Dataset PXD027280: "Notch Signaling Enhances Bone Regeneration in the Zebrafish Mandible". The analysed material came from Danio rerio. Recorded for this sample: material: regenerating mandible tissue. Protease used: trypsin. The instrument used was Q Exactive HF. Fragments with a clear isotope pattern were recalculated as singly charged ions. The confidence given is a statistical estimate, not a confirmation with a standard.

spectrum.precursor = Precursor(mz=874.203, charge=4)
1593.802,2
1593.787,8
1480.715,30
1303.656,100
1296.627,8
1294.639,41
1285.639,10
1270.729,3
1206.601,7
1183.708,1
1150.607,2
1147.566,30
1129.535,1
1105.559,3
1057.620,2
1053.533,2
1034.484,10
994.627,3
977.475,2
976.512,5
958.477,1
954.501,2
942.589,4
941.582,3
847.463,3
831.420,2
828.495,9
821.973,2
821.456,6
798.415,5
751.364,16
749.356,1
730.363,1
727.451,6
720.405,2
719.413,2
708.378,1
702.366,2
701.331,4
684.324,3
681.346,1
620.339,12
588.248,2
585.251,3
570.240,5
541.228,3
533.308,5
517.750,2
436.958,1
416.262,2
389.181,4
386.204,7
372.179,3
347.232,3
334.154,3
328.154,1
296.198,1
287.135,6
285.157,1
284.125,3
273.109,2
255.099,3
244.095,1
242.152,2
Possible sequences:
- APGGEEPLPEGLFWLLVTGQVPTEEQVSWLSK (99%)
Formula: C162H245N37O49
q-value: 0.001
From protein: Citrate synthase, mitochondrial (cs, Q7ZVY5)
Species: Danio rerio
Order taken from the database: A1-E6, P7-L8, P9-E10, L16-V21, L30-K32
Annotated peaks:
347.232 → y3
533.308 → y4
620.339 → y5
719.413 → y6
847.463 → y7
976.512 → y8
1105.559 → y9
1206.601 → y10
1303.656 → y11
541.228 → b6
751.364 → b8
977.475 → b10
1034.484 → b11
1147.566 → b12
1294.639 → b13
1480.715 → b14
1593.802 → b15
1285.639 → y11-18
244.095 → internal GGE
284.125 → internal PEG
285.157 → internal GQV
287.135 → internal TGQ
328.154 → internal PTE
334.154 → internal FW
386.204 → internal VTGQ
585.251 → internal PTEEQ
684.324 → internal PTEEQV
730.363 → internal PEGLFW